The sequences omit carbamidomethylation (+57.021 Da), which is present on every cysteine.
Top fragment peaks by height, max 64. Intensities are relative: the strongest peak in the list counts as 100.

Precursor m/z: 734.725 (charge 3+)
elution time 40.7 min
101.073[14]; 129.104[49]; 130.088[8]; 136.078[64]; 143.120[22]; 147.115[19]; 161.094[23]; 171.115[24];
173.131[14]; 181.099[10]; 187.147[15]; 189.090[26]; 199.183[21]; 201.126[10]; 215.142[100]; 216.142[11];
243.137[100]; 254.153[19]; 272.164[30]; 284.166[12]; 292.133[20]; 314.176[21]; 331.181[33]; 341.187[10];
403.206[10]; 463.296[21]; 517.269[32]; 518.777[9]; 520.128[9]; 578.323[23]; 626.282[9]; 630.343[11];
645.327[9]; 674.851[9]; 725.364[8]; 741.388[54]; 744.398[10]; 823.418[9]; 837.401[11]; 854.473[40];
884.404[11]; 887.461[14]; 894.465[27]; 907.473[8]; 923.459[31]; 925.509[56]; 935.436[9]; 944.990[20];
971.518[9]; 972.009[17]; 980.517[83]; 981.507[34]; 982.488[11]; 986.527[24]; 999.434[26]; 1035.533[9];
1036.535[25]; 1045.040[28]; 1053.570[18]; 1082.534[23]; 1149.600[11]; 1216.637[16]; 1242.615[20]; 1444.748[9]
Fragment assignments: 147.115 y(1) | 463.296 y(4) | 578.323 y(5) | 741.388 y(6) | 854.473 y(7) | 925.509 y(8) | 1053.570 y(9) | 1216.637 y(10) | 1444.748 y(12) | 894.465 y(15)++ | 944.990 y(16)++ | 980.517 y(17)++ | 1045.040 y(18)++ | 243.137 b(2) | 314.176 b(3) | 887.461 b(8) | 986.527 b(9) | 1149.600 b(10) | 674.851 b(12)++ | 129.104 y(1)-H2O | 130.088 y(1)-NH3 | 1036.535 y(9)-NH3 | 518.777 y(9)-NH3++ | 971.518 y(17)-H2O++ | 972.009 y(17)-NH3++ | 215.142 a(2) | 161.094 internal-TS-CO | 189.090 internal-TS | 292.133 internal-YQ | 101.073 Q immonium | 136.078 Y immonium
Proposed peptide: IEATTNKEVYQALYDTSKK - very high, 99%
Chemical formula: C97H156N24O34
Calculated monoisotopic mass: 2201.1216 Da
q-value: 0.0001
Observed mass: 2201.153 Da
Order taken from the database: T5-K7, T16-K18

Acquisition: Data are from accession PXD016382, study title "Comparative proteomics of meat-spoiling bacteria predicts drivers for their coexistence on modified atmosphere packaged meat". enzyme=trypsin. Which instrument and fragmentation? Q Exactive HF-X and HCD.